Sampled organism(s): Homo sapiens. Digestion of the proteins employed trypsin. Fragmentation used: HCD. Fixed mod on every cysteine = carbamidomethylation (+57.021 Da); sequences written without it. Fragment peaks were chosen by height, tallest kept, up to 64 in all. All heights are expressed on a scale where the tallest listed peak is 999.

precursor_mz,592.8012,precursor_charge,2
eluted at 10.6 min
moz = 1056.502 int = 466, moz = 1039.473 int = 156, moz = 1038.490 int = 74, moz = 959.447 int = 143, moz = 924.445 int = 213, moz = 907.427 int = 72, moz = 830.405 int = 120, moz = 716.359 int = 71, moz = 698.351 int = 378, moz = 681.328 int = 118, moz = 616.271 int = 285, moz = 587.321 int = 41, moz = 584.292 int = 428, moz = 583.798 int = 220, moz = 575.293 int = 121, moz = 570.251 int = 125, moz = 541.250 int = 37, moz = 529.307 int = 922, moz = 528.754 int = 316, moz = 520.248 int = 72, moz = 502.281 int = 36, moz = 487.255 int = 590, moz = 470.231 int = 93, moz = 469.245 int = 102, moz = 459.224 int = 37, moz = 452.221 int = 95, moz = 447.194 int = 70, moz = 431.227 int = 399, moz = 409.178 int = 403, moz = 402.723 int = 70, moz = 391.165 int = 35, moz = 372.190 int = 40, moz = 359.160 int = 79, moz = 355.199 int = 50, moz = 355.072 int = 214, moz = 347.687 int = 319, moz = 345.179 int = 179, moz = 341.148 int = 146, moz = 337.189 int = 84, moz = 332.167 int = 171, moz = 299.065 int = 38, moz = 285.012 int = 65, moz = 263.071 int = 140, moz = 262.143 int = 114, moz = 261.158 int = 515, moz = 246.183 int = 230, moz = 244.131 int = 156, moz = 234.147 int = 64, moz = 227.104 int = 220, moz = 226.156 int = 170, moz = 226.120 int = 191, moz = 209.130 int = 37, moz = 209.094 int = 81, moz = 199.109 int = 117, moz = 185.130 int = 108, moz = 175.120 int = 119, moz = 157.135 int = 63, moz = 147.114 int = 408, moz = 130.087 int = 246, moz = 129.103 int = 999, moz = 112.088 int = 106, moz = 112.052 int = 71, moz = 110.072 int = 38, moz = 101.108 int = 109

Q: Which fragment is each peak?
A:
mz,ion
101.108,a1
129.103,y1-H2O
130.087,y1-NH3
147.114,y1
199.109,internal-PE-CO
209.094,internal-PE-H2O
209.130,b2-NH3
226.120,internal-QP
226.156,b2
227.104,internal-PE
244.131,y2-NH3
261.158,y2
337.189,b3-H2O
341.148,internal-PEN
355.199,b3
372.190,y3-H2O
452.221,b4-NH3
469.245,b4
470.231,y4-NH3
487.255,y4
528.754,y9²⁺
570.251,internal-PENTQ
583.798,prec-H2O²⁺
584.292,prec-NH3²⁺
681.328,b6-NH3
698.351,b6
716.359,y6
830.405,y7
907.427,b8-NH3
924.445,b8
959.447,y8
1038.490,b9
1039.473,y9-NH3
1056.502,y9

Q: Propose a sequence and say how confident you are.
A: KPENTQPENK, probability 99%

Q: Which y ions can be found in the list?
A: y1, y2, y4, y6, y7, y8 and y9.